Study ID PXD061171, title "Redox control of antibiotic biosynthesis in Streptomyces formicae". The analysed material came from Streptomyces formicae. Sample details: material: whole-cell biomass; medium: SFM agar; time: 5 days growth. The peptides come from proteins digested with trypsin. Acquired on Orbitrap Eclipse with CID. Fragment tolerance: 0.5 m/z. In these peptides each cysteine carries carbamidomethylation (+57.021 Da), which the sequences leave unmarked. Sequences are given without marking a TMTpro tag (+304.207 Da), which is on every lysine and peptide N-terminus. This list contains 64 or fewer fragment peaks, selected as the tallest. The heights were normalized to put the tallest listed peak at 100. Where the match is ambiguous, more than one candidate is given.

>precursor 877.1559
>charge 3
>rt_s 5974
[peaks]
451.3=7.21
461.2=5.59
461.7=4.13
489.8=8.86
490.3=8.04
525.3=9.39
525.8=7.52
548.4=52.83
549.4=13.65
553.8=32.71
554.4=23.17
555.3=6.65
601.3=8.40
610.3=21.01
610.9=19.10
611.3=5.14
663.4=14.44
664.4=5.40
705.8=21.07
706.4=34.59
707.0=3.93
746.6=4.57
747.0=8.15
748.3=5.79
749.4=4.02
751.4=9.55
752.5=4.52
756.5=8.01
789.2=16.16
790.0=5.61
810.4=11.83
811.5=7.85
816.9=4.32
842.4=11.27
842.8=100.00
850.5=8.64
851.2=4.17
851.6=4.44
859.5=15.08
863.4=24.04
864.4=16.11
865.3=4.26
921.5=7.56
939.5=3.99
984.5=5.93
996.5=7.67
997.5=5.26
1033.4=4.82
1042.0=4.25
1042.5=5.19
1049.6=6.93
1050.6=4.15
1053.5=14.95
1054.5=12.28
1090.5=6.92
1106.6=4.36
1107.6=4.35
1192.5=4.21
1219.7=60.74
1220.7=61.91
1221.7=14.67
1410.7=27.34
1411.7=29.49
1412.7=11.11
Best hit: SYPVVAGAGIPLFGGEFDPK [99%]
Chemical formula: C112[13C]14H191N23[15N]4O33; Calculated mass: 2628.4449 Da; Intensity explained: 45%; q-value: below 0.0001; Source protein: Dihydrofolate reductase (KY5_1569, A0A291Q527); Residues: 157-176
Peak annotations: y1 at 451.3; b7(2+) or y6-H2O(2+) at 489.8; b8(2+) at 525.3; y2 at 548.4; y2 isotope at 549.4; b9(2+) at 553.8; b10-H2O(2+) or y8(2+) at 601.3; b10(2+) at 610.3; y3 at 663.4; y3 isotope at 664.4; y10(2+) at 705.8; b4 at 751.4; b4 isotope at 752.5; b13(2+) at 789.2; y4 at 810.4; y4 isotope at 811.5; b5 at 850.5; y5 at 939.5; y6 at 996.5; y6 isotope at 997.5; b8 at 1049.6; b8 isotope at 1050.6; y7 at 1053.5; y7 isotope at 1054.5; b9 at 1106.6; b10 at 1219.7; y10 at 1410.7